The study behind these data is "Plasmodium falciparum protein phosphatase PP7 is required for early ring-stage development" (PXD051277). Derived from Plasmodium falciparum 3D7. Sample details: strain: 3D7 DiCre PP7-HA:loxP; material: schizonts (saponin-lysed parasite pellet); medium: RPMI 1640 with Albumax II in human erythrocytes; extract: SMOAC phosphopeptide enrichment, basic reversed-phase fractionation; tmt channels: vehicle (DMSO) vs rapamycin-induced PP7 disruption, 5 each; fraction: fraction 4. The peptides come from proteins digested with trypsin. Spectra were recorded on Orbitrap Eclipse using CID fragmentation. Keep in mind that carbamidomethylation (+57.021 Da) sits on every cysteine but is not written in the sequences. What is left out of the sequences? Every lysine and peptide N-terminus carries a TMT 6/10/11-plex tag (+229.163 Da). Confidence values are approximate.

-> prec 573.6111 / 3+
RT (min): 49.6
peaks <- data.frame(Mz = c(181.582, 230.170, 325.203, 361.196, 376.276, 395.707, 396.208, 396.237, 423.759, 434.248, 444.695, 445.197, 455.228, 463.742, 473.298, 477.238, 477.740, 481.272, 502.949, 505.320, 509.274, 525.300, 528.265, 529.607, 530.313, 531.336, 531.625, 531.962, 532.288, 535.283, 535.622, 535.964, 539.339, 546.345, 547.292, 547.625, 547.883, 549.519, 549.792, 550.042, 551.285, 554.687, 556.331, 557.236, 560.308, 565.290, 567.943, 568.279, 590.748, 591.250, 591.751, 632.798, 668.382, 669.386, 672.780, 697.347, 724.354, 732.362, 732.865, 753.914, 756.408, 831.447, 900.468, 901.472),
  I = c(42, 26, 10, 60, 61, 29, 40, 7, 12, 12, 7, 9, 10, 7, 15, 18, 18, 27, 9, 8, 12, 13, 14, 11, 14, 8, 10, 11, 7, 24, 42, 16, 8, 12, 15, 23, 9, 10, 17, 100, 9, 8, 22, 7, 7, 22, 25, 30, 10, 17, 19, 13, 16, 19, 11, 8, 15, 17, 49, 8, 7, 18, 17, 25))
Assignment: YGRDS[Phospho]YEYK (confidence 99%)
Modifications: phosphorylation on S5
Calculated mass: 1717.8118 Da
Intensity explained: 25%
Source protein: Uncharacterized protein (PF3D7_1310400, Q8IEL1)
Taxon: Plasmodium falciparum
Measured neutral mass: 1717.811 Da
Order not shown by the fragments: Y1-R3
Peak assignments:
| m/z | ion |
|---|---|
| 230.170 | tag ion |
| 361.196 | b4(2+) |
| 376.276 | y1 |
| 395.707 | b5-H3PO4(2+) |
| 444.695 | b5(2+) |
| 477.238 | b6-H3PO4(2+) |
| 477.740 | b6-H3PO4(2+) 13C |
| 539.339 | y2 |
| 557.236 | y6(2+) |
| 590.748 | b7(2+) |
| 668.382 | y3 |
| 831.447 | y4 |
| 900.468 | y5-H3PO4 |